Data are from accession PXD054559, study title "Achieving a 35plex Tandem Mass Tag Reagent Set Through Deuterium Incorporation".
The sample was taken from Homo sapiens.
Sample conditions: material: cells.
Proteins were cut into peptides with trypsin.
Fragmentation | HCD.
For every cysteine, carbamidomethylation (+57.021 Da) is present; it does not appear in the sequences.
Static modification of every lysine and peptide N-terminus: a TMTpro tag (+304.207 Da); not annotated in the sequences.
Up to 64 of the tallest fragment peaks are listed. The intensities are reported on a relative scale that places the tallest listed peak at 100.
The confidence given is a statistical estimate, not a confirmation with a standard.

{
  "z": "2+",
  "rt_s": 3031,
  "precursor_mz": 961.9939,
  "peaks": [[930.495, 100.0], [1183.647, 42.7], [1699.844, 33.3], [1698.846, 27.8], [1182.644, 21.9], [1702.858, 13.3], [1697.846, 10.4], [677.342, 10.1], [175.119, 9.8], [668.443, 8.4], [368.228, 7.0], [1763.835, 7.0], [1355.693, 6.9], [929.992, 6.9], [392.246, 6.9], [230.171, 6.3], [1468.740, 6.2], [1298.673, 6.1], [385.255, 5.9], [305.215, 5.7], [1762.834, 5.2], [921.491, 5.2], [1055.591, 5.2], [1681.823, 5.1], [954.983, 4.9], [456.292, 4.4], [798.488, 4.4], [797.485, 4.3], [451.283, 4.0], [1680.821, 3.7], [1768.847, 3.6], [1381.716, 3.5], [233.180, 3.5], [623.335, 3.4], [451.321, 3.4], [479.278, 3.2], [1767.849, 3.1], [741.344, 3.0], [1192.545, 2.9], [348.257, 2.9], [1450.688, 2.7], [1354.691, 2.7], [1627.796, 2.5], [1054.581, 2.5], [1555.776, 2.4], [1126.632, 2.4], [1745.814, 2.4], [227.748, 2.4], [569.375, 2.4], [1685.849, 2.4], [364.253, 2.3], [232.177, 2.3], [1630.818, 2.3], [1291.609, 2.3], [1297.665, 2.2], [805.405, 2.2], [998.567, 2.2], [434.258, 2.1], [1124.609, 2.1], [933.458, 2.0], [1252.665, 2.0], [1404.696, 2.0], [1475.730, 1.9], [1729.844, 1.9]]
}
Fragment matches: 175.119 (y1) | 305.215 (cleaved tag) | 364.253 (a1) | 368.228 (y3-NH3) | 385.255 (y3) | 392.246 (b1) | 451.283 (a2) | 456.292 (y4) | 479.278 (b2) | 569.375 (y5) | 668.443 (y6) | 677.342 (b4-CH4SO) | 741.344 (b4) | 797.485 (y7) | 798.488 (y7+i) | 805.405 (b6-CH4SO) | 929.992 (prec-CH4SO(2+)) | 933.458 (b8-CH4SO) | 1054.581 (y10) | 1182.644 (y12) | 1297.665 (y13)
Peptide call: SSM(ox)DGAGAEEVLAPLR
Match probability: 0.99
Runners-up: -
Chemical formula: C74[13C]7H136N20[15N]2O29S
Matched intensity: 25%
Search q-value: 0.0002
From protein: Glycine--tRNA ligase (GARS1, P41250)